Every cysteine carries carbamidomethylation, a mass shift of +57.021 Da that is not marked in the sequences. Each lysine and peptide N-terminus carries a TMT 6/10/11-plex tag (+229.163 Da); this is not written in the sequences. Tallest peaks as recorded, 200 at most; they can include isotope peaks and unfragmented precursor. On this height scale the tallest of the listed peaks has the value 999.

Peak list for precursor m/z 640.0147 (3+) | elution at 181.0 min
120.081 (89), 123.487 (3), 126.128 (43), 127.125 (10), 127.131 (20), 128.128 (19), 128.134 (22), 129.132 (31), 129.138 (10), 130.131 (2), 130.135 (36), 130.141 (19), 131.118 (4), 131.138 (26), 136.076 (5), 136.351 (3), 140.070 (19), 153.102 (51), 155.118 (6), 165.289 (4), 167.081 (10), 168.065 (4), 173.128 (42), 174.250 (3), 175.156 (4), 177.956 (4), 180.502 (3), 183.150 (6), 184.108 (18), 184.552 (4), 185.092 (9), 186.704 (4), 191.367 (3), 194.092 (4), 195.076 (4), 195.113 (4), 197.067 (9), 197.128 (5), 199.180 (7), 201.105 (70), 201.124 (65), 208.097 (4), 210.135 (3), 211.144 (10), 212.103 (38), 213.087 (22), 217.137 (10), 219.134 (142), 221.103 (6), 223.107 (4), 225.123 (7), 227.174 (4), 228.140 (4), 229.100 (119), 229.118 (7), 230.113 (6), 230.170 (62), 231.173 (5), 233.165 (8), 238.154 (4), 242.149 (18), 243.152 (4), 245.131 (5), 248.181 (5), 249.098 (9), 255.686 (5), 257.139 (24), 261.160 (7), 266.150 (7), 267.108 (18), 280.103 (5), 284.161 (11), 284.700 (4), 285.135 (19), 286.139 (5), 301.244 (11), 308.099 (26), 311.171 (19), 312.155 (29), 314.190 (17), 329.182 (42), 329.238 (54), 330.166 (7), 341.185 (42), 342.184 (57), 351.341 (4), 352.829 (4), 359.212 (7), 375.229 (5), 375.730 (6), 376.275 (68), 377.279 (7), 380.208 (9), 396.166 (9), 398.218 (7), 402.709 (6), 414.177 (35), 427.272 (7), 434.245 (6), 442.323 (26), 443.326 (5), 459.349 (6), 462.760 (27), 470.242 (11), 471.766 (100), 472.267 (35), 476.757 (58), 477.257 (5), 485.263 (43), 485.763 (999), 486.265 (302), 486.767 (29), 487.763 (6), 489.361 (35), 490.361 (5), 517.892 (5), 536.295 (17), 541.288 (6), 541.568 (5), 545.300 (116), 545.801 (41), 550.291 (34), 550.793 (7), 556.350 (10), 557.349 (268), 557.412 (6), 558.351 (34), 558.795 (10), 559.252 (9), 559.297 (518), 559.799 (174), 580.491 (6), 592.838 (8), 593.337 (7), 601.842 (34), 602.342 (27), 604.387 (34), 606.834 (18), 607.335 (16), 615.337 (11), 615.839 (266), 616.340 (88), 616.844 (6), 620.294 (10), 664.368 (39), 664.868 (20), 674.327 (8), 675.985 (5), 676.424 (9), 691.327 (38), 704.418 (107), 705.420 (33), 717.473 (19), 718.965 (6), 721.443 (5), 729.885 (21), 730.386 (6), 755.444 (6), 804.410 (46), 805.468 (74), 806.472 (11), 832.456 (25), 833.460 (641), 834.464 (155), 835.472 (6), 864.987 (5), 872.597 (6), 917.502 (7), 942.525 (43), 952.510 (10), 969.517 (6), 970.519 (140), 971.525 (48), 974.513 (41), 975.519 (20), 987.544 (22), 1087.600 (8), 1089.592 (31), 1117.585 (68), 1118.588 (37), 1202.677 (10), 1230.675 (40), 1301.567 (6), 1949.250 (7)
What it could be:
  VLDFEHFLPMLQTV, very high
PTMs: only the fixed ones | Elemental formula: C88[13C]4H141N18[15N]O23S | Calculated mass: 1917.0273 Da | Mass error: -2.6 ppm | Matched intensity: 79% | Backbone bonds with an ion: 11 of 13 | Measured neutral mass: 1917.022 Da | Residues the ladder does not order: L11-Q12, T13-V14
Interpreted peaks:
m/z 485.763: b6++
m/z 833.460: b5
m/z 559.297: b7++
m/z 486.265: b6++ isotope
m/z 557.349: b3
m/z 615.839: b8++
m/z 559.799: b7++ isotope
m/z 834.464: b5 isotope
m/z 219.134: y2
m/z 970.519: b6
m/z 229.100: PM internal
m/z 704.418: b4
m/z 120.081: F immonium
m/z 616.340: b8++ isotope
m/z 805.468: a5
m/z 201.105: PM-CO internal
m/z 1117.585: b7
m/z 201.124: y2-H2O
m/z 230.170: tag ion
m/z 476.757: b6-H2O++
m/z 342.184: LPM internal
m/z 329.238: b1
m/z 971.525: b6 isotope
m/z 126.128: tag reporter
m/z 942.525: a6
m/z 329.182: y3-H2O
m/z 1230.675: b8
m/z 664.368: b9++
m/z 212.103: QT-H2O internal
m/z 1118.588: b7 isotope
m/z 130.135: tag reporter
m/z 414.177: FEH internal
m/z 550.291: b7-H2O++
m/z 558.351: b3 isotope
m/z 705.420: b4 isotope
m/z 1089.592: a7
m/z 129.132: tag reporter
m/z 486.767: b6++ 2nd isotope
m/z 442.323: b2
m/z 131.138: tag reporter
m/z 257.139: HF-CO internal
m/z 128.134: tag reporter
m/z 729.885: b10++
m/z 664.868: b9++ isotope
m/z 127.131: tag reporter
m/z 130.141: tag reporter
m/z 128.128: tag reporter
m/z 285.135: HF internal
m/z 606.834: b8-H2O++
m/z 242.149: LQ internal
m/z 267.108: EH internal
m/z 607.335: b8-H2O++ isotope
m/z 806.472: a5 isotope
m/z 470.242: PMLQ internal
m/z 301.244: a1
m/z 211.144: LP internal
m/z 1202.677: a8
m/z 952.510: b6-H2O
m/z 217.137: ML-CO internal
m/z 129.138: tag reporter
m/z 127.125: tag reporter
m/z 676.424: a4
m/z 249.098: EH-H2O internal
m/z 396.166: FEH-H2O internal
m/z 233.165: FL-CO internal
m/z 261.160: FL internal
m/z 330.166: y3-NH3
m/z 550.793: b7-H2O++ isotope
m/z 229.118: LD internal
m/z 398.218: HFL internal
m/z 230.113: QT internal
m/z 835.472: b5 2nd isotope
m/z 616.844: b8++ 2nd isotope
m/z 730.386: b10++ isotope
m/z 183.150: LP-CO internal
m/z 443.326: b2 isotope
m/z 477.257: b6-H2O++ isotope
m/z 245.131: ML internal
m/z 286.139: HF internal isotope
m/z 231.173: tag ion isotope
m/z 243.152: LQ internal isotope
m/z 130.131: tag reporter

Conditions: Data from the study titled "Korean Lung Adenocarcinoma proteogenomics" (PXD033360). The sample is from Homo sapiens. The sample: material: lung tissue; clinical group: never-smoker lung adenocarcinoma without EGFR or ALK alteration; extract: tryptic peptides, high-pH reversed-phase fraction, global proteome; fraction: 20. The proteins underwent trypsin digestion. Fragmentation by HCD; spectra measured on Q Exactive.